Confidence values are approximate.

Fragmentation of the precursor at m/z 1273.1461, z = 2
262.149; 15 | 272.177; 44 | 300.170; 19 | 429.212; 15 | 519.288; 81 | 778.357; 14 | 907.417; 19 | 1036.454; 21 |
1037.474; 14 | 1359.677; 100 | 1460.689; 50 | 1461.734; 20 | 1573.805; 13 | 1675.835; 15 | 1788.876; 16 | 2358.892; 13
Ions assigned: 262.149 -> y2; 272.177 -> a2; 300.170 -> b2; 429.212 -> b3; 519.288 -> y5; 778.357 -> y8; 907.417 -> y9; 1036.454 -> y10; 1359.677 -> y13; 1573.805 -> y15; 1788.876 -> y17
Peptide: WLETAGVNTLTPLIEESGDGTVSR
Reliability: 90%
PTMs: none; Calculated monoisotopic mass: 2544.2708 Da; Share of listed intensity explained: 76%; Bond coverage: 10 of 23; Neutral mass: 2544.278 Da

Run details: The sample under study is from Microbacterium sp. LEw-1055. Conditions of this sample: strain: Viu22. Proteolysis was carried out with trypsin. Which instrument? Q Exactive HF.